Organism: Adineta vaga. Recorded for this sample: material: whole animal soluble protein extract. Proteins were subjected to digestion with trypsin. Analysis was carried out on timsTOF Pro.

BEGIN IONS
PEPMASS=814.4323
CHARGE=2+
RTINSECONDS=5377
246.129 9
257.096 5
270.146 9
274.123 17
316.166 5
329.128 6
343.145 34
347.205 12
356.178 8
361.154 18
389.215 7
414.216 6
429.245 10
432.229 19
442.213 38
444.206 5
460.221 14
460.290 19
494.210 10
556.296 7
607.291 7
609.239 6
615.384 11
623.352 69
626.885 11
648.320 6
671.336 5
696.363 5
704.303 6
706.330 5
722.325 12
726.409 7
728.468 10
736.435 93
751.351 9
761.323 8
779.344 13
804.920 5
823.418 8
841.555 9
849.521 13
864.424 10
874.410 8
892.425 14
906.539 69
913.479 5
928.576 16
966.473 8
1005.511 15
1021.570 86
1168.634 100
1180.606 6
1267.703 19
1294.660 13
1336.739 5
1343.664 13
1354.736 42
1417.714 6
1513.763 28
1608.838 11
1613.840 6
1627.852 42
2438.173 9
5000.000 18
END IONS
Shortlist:
#1 LC(+57.02)SVFDGIIYLTAR (near certain, 99%)
Modified residues: carbamidomethylation on C2
Calculated monoisotopic mass: 1626.8440 Da
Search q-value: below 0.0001
Order not fixed by the main ion series: L1-C2, T12-R14
Matched peaks: 347.205 is y3 | 460.290 is y4 | 623.352 is y5 | 736.435 is y6 | 849.521 is y7 | 906.539 is y8 | 1021.570 is y9 | 1168.634 is y10 | 1267.703 is y11 | 1354.736 is y12 | 274.123 is b2 | 361.154 is b3 | 460.221 is b4 | 607.291 is b5 | 722.325 is b6 | 779.344 is b7 | 892.425 is b8 | 1005.511 is b9 | 1336.739 is y12-H2O | 343.145 is b3-H2O | 442.213 is b4-H2O | 704.303 is b6-H2O | 761.323 is b7-H2O | 874.410 is b8-H2O | 246.129 is a2 | 432.229 is a4 | 864.424 is a8 | 1627.852 is precursor | 494.210 is internal-C(+57.02)SVF